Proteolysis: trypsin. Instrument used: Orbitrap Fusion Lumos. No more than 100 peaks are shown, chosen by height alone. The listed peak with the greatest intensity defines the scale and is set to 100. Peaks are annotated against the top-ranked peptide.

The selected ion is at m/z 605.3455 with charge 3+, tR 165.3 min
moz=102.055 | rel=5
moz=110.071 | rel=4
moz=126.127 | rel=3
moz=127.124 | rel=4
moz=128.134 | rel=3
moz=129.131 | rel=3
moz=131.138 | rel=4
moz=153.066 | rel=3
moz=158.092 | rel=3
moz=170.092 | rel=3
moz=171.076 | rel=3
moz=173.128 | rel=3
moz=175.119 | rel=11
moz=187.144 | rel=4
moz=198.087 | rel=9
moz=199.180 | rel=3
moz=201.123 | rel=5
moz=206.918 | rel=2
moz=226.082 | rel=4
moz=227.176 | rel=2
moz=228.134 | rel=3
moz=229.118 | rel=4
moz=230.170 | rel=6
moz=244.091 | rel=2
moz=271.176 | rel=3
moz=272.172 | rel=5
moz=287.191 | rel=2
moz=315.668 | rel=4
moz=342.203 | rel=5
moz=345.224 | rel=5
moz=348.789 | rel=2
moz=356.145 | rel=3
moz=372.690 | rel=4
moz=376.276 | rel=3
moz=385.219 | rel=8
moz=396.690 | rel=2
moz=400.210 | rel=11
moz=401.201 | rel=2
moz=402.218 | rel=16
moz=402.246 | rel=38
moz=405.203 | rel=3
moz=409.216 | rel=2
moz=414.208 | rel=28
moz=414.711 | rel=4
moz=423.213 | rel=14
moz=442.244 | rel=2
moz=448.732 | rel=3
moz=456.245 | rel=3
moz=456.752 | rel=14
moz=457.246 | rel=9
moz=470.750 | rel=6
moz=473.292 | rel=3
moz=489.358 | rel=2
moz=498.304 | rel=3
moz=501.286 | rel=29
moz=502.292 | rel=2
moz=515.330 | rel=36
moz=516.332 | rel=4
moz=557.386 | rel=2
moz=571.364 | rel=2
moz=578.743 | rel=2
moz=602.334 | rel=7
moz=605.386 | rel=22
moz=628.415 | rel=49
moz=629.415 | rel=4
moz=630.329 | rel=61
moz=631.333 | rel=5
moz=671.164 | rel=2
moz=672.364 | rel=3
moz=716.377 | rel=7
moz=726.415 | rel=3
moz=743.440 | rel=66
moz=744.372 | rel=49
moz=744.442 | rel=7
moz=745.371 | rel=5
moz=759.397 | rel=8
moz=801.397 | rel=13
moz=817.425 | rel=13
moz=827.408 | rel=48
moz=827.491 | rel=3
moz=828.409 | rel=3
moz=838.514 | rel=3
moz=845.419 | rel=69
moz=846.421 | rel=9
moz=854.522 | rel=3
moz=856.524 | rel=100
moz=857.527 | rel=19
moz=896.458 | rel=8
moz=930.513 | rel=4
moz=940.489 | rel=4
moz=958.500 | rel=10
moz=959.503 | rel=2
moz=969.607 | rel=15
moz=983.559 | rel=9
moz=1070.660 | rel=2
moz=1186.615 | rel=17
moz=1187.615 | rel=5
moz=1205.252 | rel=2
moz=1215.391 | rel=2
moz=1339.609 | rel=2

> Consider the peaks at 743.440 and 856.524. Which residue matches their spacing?
The step is 113.084; leucine or isoleucine (L/I) has residue mass 113.084 and matches it.

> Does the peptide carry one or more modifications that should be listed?
Yes, the peptide is modified: a TMT 6/10/11-plex tag on the N-terminus.

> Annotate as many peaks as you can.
{"102.055": "E immonium", "126.127": "reporter", "127.124": "reporter", "128.134": "reporter", "129.131": "reporter", "131.138": "reporter", "158.092": "y1-NH3", "175.119": "y1", "199.180": "internal-IL-CO", "201.123": "internal-VE-CO", "226.082": "internal-EN-H2O", "227.176": "internal-IL", "228.134": "internal-LGG", "229.118": "internal-VE", "230.170": "tag ion", "244.091": "internal-EN", "271.176": "y2-NH3", "287.191": "b1", "342.203": "internal-ILD", "345.224": "y3", "385.219": "y4-NH3", "402.218": "b2", "402.246": "y4", "473.292": "a3", "498.304": "y5-NH3", "501.286": "b3", "502.292": "b3 isotope", "515.330": "y5", "516.332": "y5 isotope", "602.334": "a4", "628.415": "y6", "629.415": "y6 isotope", "630.329": "b4", "631.333": "b4 isotope", "716.377": "a5", "726.415": "y7-NH3", "743.440": "y7", "744.372": "b5", "744.442": "y7 isotope", "745.371": "b5 isotope", "817.425": "a6", "827.408": "b6-H2O", "828.409": "b6-H2O isotope", "838.514": "y8-H2O", "845.419": "b6", "846.421": "b6 isotope", "856.524": "y8", "857.527": "y8 isotope", "930.513": "a7", "940.489": "b7-H2O", "958.500": "b7", "959.503": "b7 isotope", "969.607": "y9", "1070.660": "y10", "1186.615": "b9", "1187.615": "b9 isotope"}

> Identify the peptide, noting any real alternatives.
(tmt)-GDVENTILDILGGLR - 99%

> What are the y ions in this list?
y1, y3, y4, y5, y6, y7, y8, y9 and y10.

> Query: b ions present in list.
b1, b2, b3, b4, b5, b6, b7 and b9.

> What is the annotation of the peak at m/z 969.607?
The identity of the m/z 969.607 peak is y9: the last 9 residues (ILDILGGLR), charge 1+.

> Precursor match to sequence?
Expected m/z 605.3455; deviation -0.1 ppm.